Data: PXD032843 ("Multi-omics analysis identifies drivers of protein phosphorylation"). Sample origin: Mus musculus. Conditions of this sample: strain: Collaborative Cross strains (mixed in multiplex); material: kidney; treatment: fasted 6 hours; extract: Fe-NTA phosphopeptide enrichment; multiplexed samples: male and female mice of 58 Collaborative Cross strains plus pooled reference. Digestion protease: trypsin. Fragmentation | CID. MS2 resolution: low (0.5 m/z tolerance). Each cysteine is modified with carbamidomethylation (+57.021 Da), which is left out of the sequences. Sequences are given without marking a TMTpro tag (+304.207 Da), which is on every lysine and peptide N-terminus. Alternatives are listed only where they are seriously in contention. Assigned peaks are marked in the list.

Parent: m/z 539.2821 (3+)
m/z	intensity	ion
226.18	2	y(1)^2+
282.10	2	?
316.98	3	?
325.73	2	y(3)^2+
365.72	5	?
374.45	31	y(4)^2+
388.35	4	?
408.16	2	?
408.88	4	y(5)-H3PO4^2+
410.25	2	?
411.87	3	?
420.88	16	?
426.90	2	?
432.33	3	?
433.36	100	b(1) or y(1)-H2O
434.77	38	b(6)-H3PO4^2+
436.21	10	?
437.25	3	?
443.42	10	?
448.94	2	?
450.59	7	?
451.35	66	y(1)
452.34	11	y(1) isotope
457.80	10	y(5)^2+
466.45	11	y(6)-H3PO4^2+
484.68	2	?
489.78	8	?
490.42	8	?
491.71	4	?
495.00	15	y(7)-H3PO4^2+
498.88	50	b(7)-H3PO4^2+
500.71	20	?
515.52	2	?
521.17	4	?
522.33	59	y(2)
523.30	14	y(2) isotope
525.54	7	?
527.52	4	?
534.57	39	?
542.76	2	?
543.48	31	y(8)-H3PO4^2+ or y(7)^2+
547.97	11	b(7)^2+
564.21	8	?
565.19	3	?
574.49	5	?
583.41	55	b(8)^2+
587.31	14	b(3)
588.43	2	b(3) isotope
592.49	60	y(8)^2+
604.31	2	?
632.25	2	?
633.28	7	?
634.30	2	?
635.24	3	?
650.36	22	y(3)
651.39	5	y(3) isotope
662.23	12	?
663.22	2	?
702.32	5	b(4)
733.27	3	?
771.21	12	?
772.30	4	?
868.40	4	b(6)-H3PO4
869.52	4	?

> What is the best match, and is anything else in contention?
QPGDS[+79.9663]PQAK (99%)

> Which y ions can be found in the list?
y1, y2, y3, y4, y5 and y8.

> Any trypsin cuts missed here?
The peptide contains none.

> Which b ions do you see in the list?
b3, b4, b7 and b8.

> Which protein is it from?
Epidermal growth factor receptor kinase substrate 8-like protein 2 (Eps8l2, Q99K30), residues 213 to 221.